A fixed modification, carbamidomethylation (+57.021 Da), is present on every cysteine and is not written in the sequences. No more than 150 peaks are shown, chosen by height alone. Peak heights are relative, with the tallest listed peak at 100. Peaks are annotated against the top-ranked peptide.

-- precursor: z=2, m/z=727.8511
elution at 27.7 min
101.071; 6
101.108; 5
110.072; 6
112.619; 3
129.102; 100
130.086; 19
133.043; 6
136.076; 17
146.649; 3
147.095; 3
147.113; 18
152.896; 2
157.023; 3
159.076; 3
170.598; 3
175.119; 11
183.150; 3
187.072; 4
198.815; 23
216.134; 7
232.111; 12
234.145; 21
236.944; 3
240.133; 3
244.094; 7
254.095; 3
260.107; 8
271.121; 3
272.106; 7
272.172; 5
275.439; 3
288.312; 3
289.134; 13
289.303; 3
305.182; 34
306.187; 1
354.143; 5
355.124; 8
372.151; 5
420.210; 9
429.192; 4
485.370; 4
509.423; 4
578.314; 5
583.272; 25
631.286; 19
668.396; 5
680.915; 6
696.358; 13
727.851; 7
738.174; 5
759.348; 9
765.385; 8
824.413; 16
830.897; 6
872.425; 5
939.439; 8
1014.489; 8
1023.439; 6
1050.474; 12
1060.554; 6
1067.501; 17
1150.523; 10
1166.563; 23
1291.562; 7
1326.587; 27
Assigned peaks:
| m/z | ion |
|---|---|
| 147.113 | y1 +K |
| 234.145 | y2 +S |
| 305.182 | y3 +A |
| 420.210 | y4 +D |
| 583.272 | y5 +Y |
| 696.358 | y6 +I |
| 824.413 | y7 +Q |
| 939.439 | y8 +D |
| 1067.501 | y9 +Q |
| 1166.563 | y10 +V |
| 1326.587 | y11 +C |
| 289.134 | b2 +KC |
| 631.286 | b5 +VQD |
| 759.348 | b6 +Q |
| 872.425 | b7 +I |
| 1150.523 | b9 +YD |
| 129.102 | y1-H2O |
| 130.086 | y1-NH3 |
| 216.134 | y2-H2O |
| 1050.474 | y9-NH3 |
| 271.121 | b2-H2O |
| 272.106 | b2-NH3 |
| 1291.562 | b11-NH3 |
| 101.108 | a1 |
| 727.851 | precursor++ |
| 159.076 | int(AS) |
| 187.072 | int(DA) |
| 232.111 | int(CV-CO) |
| 244.094 | int(QD) |
| 260.107 | int(CV) |
| 372.151 | int(QDQ) |
| 101.071 | imm(Q) |
| 133.043 | imm(C(cam)) |
| 136.076 | imm(Y) |
| 306.187 | y3 iso1 |
Sequence: KCVQDQIYDASK (very strong, 99%)
Modifications: only the fixed ones
Chemical formula: C61H99N17O22S
Theoretical neutral mass: 1453.6871 Da
Explained intensity: 76%
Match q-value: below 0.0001
Taxon: Schistosoma mansoni
Precursor neutral mass: 1453.688 Da

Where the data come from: The sample was sourced from Schistosoma mansoni. Recorded for this sample: material: esophageal fragment; time: adult, 45 days after mouse infection. Proteolysis was carried out with trypsin.